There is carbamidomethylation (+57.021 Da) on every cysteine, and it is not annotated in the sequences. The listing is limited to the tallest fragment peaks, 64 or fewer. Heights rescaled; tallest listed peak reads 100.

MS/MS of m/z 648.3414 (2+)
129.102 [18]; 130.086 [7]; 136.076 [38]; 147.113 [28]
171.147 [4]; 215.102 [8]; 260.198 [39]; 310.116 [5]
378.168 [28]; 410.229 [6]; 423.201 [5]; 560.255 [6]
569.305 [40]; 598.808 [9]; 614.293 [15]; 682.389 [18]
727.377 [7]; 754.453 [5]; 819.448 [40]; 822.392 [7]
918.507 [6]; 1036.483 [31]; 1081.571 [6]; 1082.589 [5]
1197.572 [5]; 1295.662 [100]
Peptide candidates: {"VDYVHIHGDLK": 0.99}
Modifications: none
Error: +1.0 ppm
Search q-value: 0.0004
Observed mass: 1294.668 Da
Termini: one end was not made by the enzyme
Order taken from the database: H7-D9
Annotated peaks: 147.113 y1 +K | 260.198 y2 +L | 569.305 y5 +HGD | 682.389 y6 +I | 819.448 y7 +H | 410.229 y7++ | 918.507 y8 +V | 1081.571 y9 +Y | 598.808 y10++ +D | 215.102 b2 +VD | 378.168 b3 +Y | 614.293 b5 +VH | 727.377 b6 +I | 1036.483 b9 +HGD | 129.102 y1-H2O | 130.086 y1-NH3 | 310.116 internal HGD | 423.201 internal IHGD | 136.076 imm Y

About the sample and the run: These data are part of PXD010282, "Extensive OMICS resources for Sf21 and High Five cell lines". The study covers Spodoptera frugiperda and Trichoplusia ni. The sample: strain: High Five; material: cells; extract: tryptic peptides, high pH reversed-phase prefractionated; method: MaxQuant Andromeda peak list, HCD FTMS. The digestion used trypsin. Charge deconvolution was applied to those fragments whose charge was readable.